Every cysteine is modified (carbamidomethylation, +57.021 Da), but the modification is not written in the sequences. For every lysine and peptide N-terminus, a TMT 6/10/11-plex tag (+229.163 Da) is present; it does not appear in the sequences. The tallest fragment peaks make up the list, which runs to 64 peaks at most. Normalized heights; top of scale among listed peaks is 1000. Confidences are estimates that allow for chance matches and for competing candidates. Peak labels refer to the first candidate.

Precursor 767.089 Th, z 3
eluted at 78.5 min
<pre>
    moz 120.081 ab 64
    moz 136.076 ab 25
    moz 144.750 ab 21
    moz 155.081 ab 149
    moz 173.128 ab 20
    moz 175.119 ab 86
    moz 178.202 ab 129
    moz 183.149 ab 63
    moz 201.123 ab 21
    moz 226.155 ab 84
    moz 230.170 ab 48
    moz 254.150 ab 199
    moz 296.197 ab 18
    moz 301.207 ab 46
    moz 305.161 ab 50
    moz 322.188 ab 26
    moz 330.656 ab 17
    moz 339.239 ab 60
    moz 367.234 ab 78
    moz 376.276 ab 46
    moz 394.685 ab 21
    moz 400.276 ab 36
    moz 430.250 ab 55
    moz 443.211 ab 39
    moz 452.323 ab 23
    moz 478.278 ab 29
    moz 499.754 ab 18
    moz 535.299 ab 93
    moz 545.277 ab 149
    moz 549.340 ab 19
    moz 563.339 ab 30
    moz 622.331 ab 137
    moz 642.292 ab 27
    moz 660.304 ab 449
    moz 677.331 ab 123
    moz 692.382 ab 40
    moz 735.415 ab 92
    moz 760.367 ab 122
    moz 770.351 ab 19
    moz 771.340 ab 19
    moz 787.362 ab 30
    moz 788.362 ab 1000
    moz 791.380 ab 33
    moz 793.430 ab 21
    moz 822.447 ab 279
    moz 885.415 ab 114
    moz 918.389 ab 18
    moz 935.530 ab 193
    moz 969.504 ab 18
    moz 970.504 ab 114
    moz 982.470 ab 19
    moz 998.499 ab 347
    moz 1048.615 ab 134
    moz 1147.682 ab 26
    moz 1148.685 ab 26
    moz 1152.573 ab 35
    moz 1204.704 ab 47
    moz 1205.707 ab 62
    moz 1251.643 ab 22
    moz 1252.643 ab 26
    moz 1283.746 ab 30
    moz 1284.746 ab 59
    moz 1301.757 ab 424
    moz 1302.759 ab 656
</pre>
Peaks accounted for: y1 = 175.119; y2 = 322.188; y4 = 478.278; y5 = 535.299; y6 = 622.331; y7 = 735.415; y8 = 822.447; y9 = 935.530; y10 = 1048.615; y11 = 1147.682; y12 = 1204.704; y13 = 1301.757; b1 = 301.207; b2 = 430.250; b3 = 545.277; b4 = 660.304; b5 = 788.362; b6 = 885.415; b7 = 998.499; b9 = 1152.573; b10 = 1251.643; y2-17 = 305.161; y13-18 = 1283.746; b4-18 = 642.292; b5-18 = 770.351; b5-17 = 771.340; a5 = 760.367; a7 = 970.504; internal-PG = 155.081; internal-LS-28 = 173.128; internal-LS = 201.123; internal-PGV = 254.150; internal-LPGV = 367.234; imm(F) = 120.081; whole tag = 230.170; y11 iso1 = 1148.685; y12 iso1 = 1205.707; b10 iso1 = 1252.643; y13 iso1 = 1302.759
Proposed sequence: AEDDQPLPGVLLSLSGGVFR
Posterior probability: 0.99
Mods: only the fixed ones; Calculated monoisotopic mass: 2298.2423 Da; Matched intensity: 84%; Bond coverage: 18 of 19; Source protein: BOS complex subunit NOMO1 (Nomo1, Q6GQT9); Taxon: Mus musculus; Measured neutral mass: 2298.245 Da; Residues whose order the peaks leave open: G17-V18
Probable co-eluting peptide: GIYETPAGTILYHAHLDIEAFTMDR/4 at m/z 766.64, with b2 = 400.276; b3 = 563.339; b4 = 692.382; b5 = 793.430; y8 = 982.470

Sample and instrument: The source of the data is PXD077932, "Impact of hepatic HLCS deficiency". The sample comes from Mus musculus. Sample details: run type: fraction series; material: liver; genotype: Hlcs floxed; time: 24 h fasted; tmt mix: eGFP-injected control and iCre-injected Hlcs liver knockout; fraction: 8. The digesting enzyme was trypsin. Instrument: Orbitrap Fusion Lumos, HCD.